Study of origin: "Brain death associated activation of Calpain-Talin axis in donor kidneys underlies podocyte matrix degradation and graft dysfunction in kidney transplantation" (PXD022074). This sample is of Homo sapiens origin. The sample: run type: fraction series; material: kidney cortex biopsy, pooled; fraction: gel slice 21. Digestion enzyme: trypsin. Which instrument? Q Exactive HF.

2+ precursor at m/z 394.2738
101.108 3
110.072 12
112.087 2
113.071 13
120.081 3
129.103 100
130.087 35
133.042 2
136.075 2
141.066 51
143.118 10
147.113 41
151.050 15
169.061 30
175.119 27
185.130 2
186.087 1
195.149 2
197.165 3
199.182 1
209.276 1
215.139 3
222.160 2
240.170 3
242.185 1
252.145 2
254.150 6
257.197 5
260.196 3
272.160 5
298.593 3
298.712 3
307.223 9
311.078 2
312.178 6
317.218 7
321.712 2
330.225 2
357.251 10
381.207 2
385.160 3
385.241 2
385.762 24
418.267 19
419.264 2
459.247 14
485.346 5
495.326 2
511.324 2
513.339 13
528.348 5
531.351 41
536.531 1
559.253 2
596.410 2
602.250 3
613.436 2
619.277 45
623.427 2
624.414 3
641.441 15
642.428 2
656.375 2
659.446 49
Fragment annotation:
a1+	101.108
y1-H2O+	129.103
y1-NH3+	130.087
y1+	147.113
b2-NH3+	240.170
y2-H2O+	242.185
int(LTG-H2O)	254.150
b2+	257.197
y2+	260.196
int(LTG)	272.160
y3+	317.218
y6-NH3++	321.712
y6++	330.225
precursor-NH3++	385.762
y4+	418.267
b5-NH3+	511.324
y5-H2O+	513.339
b5+	528.348
y5+	531.351
a6+	613.436
b6-H2O+	623.427
b6-NH3+	624.414
b6+	641.441
y6-NH3+	642.428
y6+	659.446
Leading candidate: KKLTGIK - 0.99
Molecular formula: C36H70N10O9; Theoretical neutral mass: 786.5327 Da; Error: +0.4 ppm; Bonds covered: 6 of 6; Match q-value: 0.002; Protein match: Cofilin-1 (CFL1, P23528); Location: 126-132; Order not fixed by the main ion series: none